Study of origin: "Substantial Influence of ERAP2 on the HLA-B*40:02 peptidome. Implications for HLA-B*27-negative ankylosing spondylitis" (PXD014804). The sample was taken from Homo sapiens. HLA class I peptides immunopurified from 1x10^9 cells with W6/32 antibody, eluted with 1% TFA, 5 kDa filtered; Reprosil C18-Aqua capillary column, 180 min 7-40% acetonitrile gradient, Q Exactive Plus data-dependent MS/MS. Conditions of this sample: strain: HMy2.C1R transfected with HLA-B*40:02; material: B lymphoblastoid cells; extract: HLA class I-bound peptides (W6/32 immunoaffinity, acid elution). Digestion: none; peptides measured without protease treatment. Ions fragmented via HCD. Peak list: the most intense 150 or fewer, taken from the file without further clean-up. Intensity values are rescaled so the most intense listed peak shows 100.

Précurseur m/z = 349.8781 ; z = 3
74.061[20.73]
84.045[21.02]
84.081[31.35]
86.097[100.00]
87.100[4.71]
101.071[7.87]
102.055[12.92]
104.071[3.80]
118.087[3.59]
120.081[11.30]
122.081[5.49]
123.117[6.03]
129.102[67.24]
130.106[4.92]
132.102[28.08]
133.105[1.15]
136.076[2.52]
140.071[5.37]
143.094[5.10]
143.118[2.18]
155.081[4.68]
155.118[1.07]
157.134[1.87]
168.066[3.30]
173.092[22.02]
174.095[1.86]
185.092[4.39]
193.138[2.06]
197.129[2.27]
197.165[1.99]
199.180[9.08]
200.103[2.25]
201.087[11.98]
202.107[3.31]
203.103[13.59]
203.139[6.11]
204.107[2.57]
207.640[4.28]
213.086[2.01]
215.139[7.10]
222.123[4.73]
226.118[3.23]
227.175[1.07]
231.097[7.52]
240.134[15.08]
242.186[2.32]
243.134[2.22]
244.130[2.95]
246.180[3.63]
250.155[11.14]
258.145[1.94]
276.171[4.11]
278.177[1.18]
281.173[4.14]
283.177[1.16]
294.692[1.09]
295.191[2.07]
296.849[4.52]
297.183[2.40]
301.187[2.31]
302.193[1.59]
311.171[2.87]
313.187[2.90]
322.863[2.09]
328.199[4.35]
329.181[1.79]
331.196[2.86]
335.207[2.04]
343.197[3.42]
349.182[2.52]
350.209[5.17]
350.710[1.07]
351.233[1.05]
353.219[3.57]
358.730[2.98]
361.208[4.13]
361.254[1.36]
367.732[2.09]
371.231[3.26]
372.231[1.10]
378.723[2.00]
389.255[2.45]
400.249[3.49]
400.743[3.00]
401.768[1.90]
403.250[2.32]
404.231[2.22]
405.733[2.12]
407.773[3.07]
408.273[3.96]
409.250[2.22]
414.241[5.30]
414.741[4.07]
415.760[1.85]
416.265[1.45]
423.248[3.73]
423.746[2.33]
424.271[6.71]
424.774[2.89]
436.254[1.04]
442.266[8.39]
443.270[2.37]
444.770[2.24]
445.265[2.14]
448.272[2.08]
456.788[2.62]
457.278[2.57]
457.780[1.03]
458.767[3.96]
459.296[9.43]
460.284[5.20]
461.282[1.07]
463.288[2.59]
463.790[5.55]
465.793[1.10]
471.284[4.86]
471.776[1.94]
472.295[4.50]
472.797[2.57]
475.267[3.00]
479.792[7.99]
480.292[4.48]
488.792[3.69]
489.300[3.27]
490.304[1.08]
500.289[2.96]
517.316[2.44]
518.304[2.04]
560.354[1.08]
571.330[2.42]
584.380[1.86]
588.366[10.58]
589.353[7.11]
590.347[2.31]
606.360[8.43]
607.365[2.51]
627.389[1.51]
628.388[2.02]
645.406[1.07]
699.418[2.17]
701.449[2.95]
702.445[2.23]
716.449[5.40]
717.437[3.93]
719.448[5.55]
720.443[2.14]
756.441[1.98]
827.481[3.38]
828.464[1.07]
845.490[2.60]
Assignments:
132.102: y1
203.139: y2
331.196: y3
459.296: y4
606.360: y5
719.448: y6
424.271: y7++
488.792: y8++
201.087: b2
329.181: b3
442.266: b4
717.437: b6
845.490: b7
423.248: b7++
458.767: b8++
313.187: y3-H2O
415.760: y7-NH3++
479.792: y8-H2O++
311.171: b3-H2O
571.330: b5-H2O
699.418: b6-H2O
827.481: b7-H2O
828.464: b7-NH3
414.241: b7-H2O++
173.092: a2
301.187: a3
328.199: KQA internal
353.219: EKL-H2O internal
371.231: EKL internal
389.255: KLF internal
404.231: FKQ internal
475.267: FKQA internal
517.316: LFKQ internal
84.045: immonium E-H2O
84.081: immonium K-NH3
86.097: immonium L/I
101.071: immonium Q
102.055: immonium E
120.081: immonium F
87.100: immonium L/I isotope
133.105: y1 isotope
174.095: a2 isotope
372.231: EKL internal isotope
414.741: b7-H2O++ isotope
416.265: y7-NH3++ isotope
423.746: b7++ isotope
424.774: y7++ isotope
443.270: b4 isotope
480.292: y8-H2O++ isotope
607.365: y5 isotope
Rank 1: AEKLFKQAL - secure
Modifications: none | Molecular formula: C49H82N12O13 | Theoretical neutral mass: 1046.6124 Da | Precursor mass error: +0.0 ppm | Bond coverage: 8 of 8 | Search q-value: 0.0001 | Taxon: Homo sapiens | Neutral mass: 1046.612 Da